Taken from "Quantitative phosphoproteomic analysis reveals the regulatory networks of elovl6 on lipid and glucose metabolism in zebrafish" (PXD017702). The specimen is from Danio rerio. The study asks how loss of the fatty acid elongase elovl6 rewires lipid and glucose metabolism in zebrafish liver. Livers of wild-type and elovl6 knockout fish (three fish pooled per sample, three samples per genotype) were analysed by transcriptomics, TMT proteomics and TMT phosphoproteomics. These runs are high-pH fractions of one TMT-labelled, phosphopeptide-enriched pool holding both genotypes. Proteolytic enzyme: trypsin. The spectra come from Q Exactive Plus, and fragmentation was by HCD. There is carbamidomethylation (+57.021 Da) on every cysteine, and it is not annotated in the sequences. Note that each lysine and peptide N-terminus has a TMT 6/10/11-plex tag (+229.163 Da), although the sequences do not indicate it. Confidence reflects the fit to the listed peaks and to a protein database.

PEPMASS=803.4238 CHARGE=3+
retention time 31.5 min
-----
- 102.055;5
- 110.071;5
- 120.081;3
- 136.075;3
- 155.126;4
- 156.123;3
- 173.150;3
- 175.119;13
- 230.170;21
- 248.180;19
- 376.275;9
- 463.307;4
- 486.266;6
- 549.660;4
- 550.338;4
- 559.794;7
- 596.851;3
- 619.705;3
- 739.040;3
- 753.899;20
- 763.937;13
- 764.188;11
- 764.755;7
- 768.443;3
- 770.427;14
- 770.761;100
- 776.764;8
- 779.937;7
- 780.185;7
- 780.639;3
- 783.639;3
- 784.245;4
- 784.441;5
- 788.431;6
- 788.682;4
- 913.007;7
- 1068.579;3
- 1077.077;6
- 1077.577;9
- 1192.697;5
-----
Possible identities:
1. FKETIDKCDS(ph)LER	strong, 90%
PTMs: phosphorylation on S10
Formula: C93[13C]12H174N22[15N]3O34PS
Share of listed intensity explained: 47%
Bond coverage: 3 of 12
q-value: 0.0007
Protein: BRCA1-associated protein (brap, Q6DGJ4)
Location: 429-441
Taxon: Danio rerio
Stretches of unproven order: F1-D6, K7-D9, S10-E12
Explained peaks: 175.12 [y(1)] | 1192.70 [b(6)] | 596.85 [b(6)++] | 913.01 [b(9)++] | 486.27 [y(4)-H3PO4] | 559.79 [y(7)-H3PO4++] | 1068.58 [b(12)-H3PO4++] | 770.76 [precursor-H3PO4+++] | 102.06 [imm. E] | 120.08 [imm. F] | 230.17 [tag ion]